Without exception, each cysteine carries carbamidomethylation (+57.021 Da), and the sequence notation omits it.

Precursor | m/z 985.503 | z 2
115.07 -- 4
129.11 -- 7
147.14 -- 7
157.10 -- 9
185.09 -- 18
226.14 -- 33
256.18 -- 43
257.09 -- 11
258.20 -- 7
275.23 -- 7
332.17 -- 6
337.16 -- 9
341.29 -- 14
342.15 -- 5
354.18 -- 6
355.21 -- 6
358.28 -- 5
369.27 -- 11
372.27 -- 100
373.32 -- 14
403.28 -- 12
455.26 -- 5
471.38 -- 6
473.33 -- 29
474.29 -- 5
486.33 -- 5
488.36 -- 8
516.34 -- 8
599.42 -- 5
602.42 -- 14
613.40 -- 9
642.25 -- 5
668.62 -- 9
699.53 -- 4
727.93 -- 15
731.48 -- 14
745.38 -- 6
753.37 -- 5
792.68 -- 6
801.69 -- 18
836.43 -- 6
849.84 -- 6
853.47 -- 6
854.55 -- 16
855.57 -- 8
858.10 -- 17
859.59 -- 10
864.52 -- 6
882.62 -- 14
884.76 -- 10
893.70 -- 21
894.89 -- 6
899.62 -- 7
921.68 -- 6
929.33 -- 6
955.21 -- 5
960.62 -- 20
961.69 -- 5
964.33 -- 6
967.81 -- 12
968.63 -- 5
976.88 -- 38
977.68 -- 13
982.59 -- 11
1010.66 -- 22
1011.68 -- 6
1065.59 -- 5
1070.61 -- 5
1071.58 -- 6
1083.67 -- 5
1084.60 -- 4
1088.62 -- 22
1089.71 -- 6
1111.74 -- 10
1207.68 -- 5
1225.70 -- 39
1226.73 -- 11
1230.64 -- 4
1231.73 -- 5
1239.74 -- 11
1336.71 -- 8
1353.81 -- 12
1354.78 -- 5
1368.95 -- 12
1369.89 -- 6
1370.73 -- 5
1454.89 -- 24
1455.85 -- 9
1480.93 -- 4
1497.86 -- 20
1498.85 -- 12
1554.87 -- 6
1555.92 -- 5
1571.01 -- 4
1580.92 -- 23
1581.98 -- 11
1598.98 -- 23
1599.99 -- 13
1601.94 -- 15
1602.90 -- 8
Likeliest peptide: LAALFTQHQTQEETPQK, 99%
PTMs: none
Formula: C86H136N24O29
Calculated mass: 1968.9905 Da
Matched intensity: 72%
Bonds covered: 15 of 16
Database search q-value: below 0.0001
Measured neutral mass: 1968.991 Da
Peak labels: 372.27 is y3, 256.18 is b3, 1225.70 is y10, 976.88 is parent-H2O++, 473.33 is y4, 1454.89 is y12, 1580.92 is b14-H2O, 1598.98 is b14, 1088.62 is y9, 1010.66 is b9, 893.70 is y15++, 960.62 is y8, 1497.86 is b13, 801.69 is y13++, 858.10 is y14++, 1601.94 is y13, 727.93 is y12++, 602.42 is y5, 882.62 is b8, 731.48 is y6, 341.29 is a4, 373.32 is y3 iso1, 1599.99 is b14 iso1, 1368.95 is b12, 1353.81 is y11, 1498.85 is b13 iso1, 1581.98 is b14-H2O iso1, 369.27 is b4, 1226.73 is y10 iso1, 1239.74 is b11, 1111.74 is b10, 859.59 is y7, 884.76 is y15-H2O++, 613.40 is y10++, 1455.85 is y12 iso1, 668.62 is y11-H2O++, 157.10 is a2, 1602.90 is y13 iso1, 488.36 is a5, 1336.71 is y11-NH3, 516.34 is b5, 275.23 is y2, 147.14 is y1, 1071.58 is y9-NH3, 1369.89 is b12 iso1, 1089.71 is y9 iso1, 1011.68 is b9 iso1, 864.52 is b8-H2O, 1083.67 is a10, 474.29 is y4 iso1, 1207.68 is y10-H2O, 1070.61 is y9-H2O, 599.42 is b6-H2O, 1354.78 is y11 iso1, 961.69 is y8 iso1, 1480.93 is b13-NH3

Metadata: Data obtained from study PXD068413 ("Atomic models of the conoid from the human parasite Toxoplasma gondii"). The analysed material came from Toxoplasma gondii. Enzyme used for proteolysis: trypsin. For these measurements the instrument was Orbitrap Eclipse. Fragments were measured at unit resolution, so match them within 0.5 m/z.